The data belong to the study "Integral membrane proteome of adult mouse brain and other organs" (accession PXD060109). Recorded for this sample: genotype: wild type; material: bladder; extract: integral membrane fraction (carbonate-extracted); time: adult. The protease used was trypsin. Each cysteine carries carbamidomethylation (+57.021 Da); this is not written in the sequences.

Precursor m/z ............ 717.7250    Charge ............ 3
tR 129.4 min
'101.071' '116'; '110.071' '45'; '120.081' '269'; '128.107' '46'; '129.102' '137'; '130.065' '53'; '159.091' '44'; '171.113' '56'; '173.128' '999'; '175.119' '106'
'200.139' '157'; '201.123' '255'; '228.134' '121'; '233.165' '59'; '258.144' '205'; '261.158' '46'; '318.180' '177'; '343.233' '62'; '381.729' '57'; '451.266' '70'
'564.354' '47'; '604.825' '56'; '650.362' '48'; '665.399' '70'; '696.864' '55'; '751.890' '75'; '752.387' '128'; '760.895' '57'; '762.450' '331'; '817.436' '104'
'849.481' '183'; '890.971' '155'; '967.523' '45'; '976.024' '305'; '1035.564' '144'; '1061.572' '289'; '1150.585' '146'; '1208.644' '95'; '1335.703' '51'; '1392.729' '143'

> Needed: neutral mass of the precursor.
The calculation (m/z − 1.00728) × 3 returns 2150.153 Da.

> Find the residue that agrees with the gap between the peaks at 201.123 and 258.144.
Gap of 57.021 observed, consistent with residue mass 57.021 for glycine (G).

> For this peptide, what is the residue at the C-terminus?
Arginine, symbol R.

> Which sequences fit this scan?
TVGLFLQGGKDWSPTLYIR (firm)

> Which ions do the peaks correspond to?
- imm Q, 101.071
- imm F, 120.081
- imm W, 159.091
- int GL, 171.113
- a2, 173.128
- y1, 175.119
- b2, 201.123
- int LF-28, 233.165
- b3, 258.144
- int LF, 261.158
- int GLF, 318.180
- y6^2, 381.729
- y3, 451.266
- y4, 564.354
- y5, 665.399
- y12^2, 696.864
- y13-18^2, 751.890
- y13-17^2, 752.387
- y13^2, 760.895
- y6, 762.450
- y14^2, 817.436
- y7, 849.481
- y15^2, 890.971
- y17^2, 976.024
- y8, 1035.564
- y9, 1150.585
- y11, 1335.703
- y12, 1392.729

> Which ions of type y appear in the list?
y1, y3, y4, y5, y6, y7, y8, y9, y11, y12, y13, y14, y15 and y17.